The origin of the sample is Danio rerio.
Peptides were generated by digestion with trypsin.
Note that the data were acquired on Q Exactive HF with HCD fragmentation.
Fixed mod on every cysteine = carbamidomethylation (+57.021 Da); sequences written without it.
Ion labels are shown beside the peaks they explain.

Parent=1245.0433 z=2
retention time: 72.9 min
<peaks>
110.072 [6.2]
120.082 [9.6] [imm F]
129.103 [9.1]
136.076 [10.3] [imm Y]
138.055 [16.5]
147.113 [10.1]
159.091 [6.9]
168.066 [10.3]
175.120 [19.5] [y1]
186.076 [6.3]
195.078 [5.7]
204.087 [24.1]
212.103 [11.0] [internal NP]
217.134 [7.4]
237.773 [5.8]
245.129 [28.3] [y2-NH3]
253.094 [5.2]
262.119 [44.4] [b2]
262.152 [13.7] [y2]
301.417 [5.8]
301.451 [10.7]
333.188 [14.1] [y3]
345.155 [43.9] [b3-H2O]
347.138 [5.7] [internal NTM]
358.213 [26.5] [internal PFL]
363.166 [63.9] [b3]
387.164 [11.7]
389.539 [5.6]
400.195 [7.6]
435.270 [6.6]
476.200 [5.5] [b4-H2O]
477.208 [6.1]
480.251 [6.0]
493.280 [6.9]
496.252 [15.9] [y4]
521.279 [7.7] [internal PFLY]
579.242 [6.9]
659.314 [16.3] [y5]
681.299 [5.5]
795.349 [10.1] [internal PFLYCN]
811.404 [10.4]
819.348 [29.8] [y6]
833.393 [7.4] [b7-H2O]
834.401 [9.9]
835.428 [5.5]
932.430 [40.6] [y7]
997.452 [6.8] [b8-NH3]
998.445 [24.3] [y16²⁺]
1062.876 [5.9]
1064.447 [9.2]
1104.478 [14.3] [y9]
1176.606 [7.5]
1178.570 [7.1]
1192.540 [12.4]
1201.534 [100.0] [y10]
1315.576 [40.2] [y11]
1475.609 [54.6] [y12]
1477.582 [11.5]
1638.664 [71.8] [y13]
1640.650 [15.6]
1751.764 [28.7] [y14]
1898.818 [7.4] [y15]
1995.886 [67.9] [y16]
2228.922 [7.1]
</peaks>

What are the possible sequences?
FNTMPFLYCNPGDICYYASR
Match confidence: 99%

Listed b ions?
b2 and b3.